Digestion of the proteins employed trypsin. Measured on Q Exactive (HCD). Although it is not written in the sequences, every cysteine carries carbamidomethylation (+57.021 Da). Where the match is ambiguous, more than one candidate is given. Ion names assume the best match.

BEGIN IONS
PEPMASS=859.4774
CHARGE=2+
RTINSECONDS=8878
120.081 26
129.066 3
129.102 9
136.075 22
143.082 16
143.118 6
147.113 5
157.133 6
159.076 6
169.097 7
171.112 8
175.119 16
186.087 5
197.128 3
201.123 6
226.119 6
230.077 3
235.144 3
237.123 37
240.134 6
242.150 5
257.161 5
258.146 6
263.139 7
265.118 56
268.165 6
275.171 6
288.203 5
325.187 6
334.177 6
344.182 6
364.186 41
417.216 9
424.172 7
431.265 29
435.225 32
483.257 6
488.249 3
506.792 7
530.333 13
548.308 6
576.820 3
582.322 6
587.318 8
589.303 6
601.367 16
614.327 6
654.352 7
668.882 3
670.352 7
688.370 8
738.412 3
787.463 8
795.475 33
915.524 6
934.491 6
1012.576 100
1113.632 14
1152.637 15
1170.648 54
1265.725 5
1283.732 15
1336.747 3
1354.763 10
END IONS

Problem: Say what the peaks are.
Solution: {"y1": 147.113, "y2": 275.171, "y4": 431.265, "y5": 530.333, "y6": 601.367, "y8": 787.463, "y10": 915.524, "y11": 1012.576, "y11++": 506.792, "y12": 1113.632, "y13": 1170.648, "y14": 1283.732, "y15": 1354.763, "b2": 265.118, "b3": 364.186, "b4": 435.225, "b5": 548.308, "y1-H2O": 129.102, "y2-H2O": 257.161, "y2-NH3": 258.146, "y13-H2O": 1152.637, "y13-H2O++": 576.820, "y14-H2O": 1265.725, "y15-H2O": 1336.747, "y15-H2O++": 668.882, "b4-H2O": 417.216, "b6-H2O": 587.318, "b7-H2O": 688.370, "a2": 237.123, "int(GA)": 129.066, "int(VA-CO)": 143.118, "int(GT)": 159.076, "int(VA)": 171.112, "int(PGA)": 226.119, "int(YV-CO)": 235.144, "int(ALG)": 242.150, "int(YV)": 263.139, "int(YVA)": 334.177, "int(PGASVA)": 483.257, "immonium Y": 136.075}

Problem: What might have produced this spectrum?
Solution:
1. TYVALGTPGASVAVGVQK - almost certain, 99%

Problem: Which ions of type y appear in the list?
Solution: y1, y2, y4, y5, y6, y8, y10, y11, y12, y13, y14 and y15.

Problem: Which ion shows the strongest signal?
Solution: The ion observed at m/z 1012.576 is y11. It represents the last 11 residues (PGASVAVGVQK), charge 1+.

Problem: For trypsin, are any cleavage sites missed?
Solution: No site was missed.

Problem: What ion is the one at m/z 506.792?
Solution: m/z 506.792 is assigned as y11++, that is, the last 11 residues (PGASVAVGVQK), charge 2+.